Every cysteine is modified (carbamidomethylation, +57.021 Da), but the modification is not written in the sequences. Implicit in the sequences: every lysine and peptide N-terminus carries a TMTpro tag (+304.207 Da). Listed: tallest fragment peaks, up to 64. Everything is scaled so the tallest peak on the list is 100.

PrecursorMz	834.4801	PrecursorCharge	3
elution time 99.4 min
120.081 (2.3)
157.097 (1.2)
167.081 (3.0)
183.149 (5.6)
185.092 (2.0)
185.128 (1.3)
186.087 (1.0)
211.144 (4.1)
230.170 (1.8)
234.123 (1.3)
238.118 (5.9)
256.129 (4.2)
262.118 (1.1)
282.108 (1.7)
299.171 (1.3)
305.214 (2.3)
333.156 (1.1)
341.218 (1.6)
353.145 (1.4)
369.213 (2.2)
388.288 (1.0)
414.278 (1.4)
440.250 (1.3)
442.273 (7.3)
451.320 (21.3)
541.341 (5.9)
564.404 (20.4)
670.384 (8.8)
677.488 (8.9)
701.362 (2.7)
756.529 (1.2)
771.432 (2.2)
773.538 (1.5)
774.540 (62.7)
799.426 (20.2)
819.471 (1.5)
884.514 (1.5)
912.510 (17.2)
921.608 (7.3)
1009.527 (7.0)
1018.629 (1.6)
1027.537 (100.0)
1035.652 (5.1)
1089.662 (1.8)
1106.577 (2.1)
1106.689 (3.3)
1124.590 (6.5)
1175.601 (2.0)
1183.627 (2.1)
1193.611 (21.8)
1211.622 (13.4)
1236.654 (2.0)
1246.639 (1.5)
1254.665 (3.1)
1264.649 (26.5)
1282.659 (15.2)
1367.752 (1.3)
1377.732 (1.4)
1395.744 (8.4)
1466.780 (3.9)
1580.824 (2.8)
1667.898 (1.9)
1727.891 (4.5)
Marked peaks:
451.320,y(1) +K
564.404,y(2) +L
677.488,y(3) +L
774.540,y(4) +P
921.608,y(5) +F
1035.652,y(6) +N
1106.689,y(7) +A
442.273,b(1) +H
541.341,b(2) +V
670.384,b(3) +E
799.426,b(4) +E
912.510,b(5) +L
1027.537,b(6) +D
1124.590,b(7) +P
1211.622,b(8) +S
1282.659,b(9) +A
1395.744,b(10) +L
1466.780,b(11) +A
1580.824,b(12) +N
1727.891,b(13) +F
756.529,y(4)-H2O
1018.629,y(6)-NH3
1089.662,y(7)-NH3
1009.527,b(6)-H2O
1106.577,b(7)-H2O
1193.611,b(8)-H2O
1264.649,b(9)-H2O
1377.732,b(10)-H2O
414.278,a(1)
771.432,a(4)
884.514,a(5)
1183.627,a(8)
1254.665,a(9)
1367.752,a(10)
157.097,internal PS-CO
167.081,internal PS-H2O
183.149,internal PL-CO
185.092,internal PS
185.128,internal AL
186.087,internal AN
211.144,internal PL
234.123,internal NF-CO
238.118,internal PSA-H2O
256.129,internal PSA
262.118,internal NF
299.171,internal LAN
333.156,internal ANF
369.213,internal PSAL
440.250,internal PSALA
120.081,F immonium
305.214,cleaved tag
Possible sequences: {"HVEELDPSALANFPLLK": "99%"}
PTMs: only the fixed ones; Chemical formula: C103[13C]14H187N23[15N]4O32; Share of listed intensity explained: 96%; Bond coverage: 16 of 16; Species: Rattus norvegicus; Observed mass: 2500.418 Da; Termini: one end was not made by the enzyme; Order not fixed by the main ion series: none

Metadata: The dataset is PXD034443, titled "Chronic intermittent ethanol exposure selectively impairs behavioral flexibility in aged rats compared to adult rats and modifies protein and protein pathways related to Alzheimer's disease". In terms of species, the sample is from Rattus norvegicus. Conditions of this sample: material: hippocampus; time: young adult (8 weeks old at start); tmt mix: ethanol gavage and water gavage rats; fraction: 7. The protein sample was treated with trypsin for digestion. Instrument = Q Exactive HF.